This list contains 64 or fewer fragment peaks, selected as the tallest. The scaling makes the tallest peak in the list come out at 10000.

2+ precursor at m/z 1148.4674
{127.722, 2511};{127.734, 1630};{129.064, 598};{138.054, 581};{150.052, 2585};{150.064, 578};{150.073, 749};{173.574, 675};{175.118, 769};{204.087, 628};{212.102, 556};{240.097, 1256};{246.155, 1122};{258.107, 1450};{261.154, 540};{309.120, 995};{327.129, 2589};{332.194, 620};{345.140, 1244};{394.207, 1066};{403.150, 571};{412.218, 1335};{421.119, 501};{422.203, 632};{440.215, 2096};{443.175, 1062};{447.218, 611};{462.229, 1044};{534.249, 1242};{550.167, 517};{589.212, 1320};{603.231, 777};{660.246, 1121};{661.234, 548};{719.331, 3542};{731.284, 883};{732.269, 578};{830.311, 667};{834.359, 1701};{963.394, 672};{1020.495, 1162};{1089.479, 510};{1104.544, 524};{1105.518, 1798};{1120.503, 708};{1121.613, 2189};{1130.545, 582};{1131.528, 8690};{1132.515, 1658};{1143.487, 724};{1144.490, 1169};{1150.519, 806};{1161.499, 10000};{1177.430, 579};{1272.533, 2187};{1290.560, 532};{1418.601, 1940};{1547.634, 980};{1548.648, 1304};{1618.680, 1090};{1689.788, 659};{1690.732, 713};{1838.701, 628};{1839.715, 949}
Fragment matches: 1161.50 y11 | 719.33 y7 | 327.13 b3-H2O | 1272.53 y12-NH3 | 440.22 b4-H2O | 1418.60 y13 | 834.36 y8 | 258.11 b2 | 589.21 b5-H2O | 1548.65 y14 M+1 | 240.10 b2-H2O | 345.14 b3 | 534.25 y5 | 660.25 b6-H2O | 1618.68 y15 | 443.18 internal PTED | 1547.63 y14 | 1839.72 y17 M+1 | 731.28 b7-H2O | 1143.49 y11-H2O | 963.39 y9 | 1838.70 y17 | 332.19 y3 | 447.22 y4 | 732.27 b7-NH3 | 661.23 b6-NH3 | 261.15 y2 | 421.12 internal C[+45.9877]AAE
Top hit: EQSIC[+45.9877]AAEEQPTEDGQSDANK
Conf.: 0.99
Alternative assignments: nothing close
Molecular formula: C89H142N26O41S2
Calculated mass: 2294.9267 Da
Matched intensity: 50%
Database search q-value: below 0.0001
Source protein: Translocation protein SEC63 homolog (Sec63, Q8VHE0)
Location: 486-506
Taxon: Mus musculus
Precursor neutral mass: 2294.920 Da

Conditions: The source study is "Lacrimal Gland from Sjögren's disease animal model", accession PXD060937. Sample from Mus musculus. enzyme=trypsin. Setup: Orbitrap Fusion ETD, HCD.